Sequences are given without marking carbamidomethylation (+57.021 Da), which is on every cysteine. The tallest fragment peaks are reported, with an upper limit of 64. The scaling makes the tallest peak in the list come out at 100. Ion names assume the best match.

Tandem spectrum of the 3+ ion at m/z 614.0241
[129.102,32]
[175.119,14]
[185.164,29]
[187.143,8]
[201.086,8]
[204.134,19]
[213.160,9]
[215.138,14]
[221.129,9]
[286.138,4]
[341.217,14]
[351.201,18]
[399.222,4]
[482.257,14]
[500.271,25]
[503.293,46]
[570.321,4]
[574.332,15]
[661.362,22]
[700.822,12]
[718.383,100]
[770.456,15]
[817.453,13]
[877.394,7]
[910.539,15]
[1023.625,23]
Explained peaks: y1 at 175.119, y5 at 503.293, y6 at 574.332, y7 at 661.362, y8 at 718.383, y9 at 817.453, b2 at 213.160, b3 at 341.217, b9 at 910.539, b10 at 1023.625, a2 at 185.164
Potential peptides:
#1 LVQLKPSSGLVGSAGSALR (secure, 99%)
PTMs: none | Share of listed intensity explained: 61% | Cleavages seen: 9 of 18 | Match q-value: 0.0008 | Protein: Uncharacterized protein (PP_5643, A0A140FWJ5) | Protein's organism: Pseudomonas putida | Precursor neutral mass: 1839.050 Da | Order not fixed by the main ion series: L1-V2, L4-G9, G15-L18

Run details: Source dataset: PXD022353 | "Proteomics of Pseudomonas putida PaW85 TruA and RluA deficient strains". The specimen is from Pseudomonas putida KT2440. Recorded for this sample: strain: PaW85 (KT2440 isogenic); material: whole cells; genotype: truA deletion; medium: M9 glucose + casamino acids; time: mid-log phase. Proteolysis: trypsin. The data come from LTQ Orbitrap XL.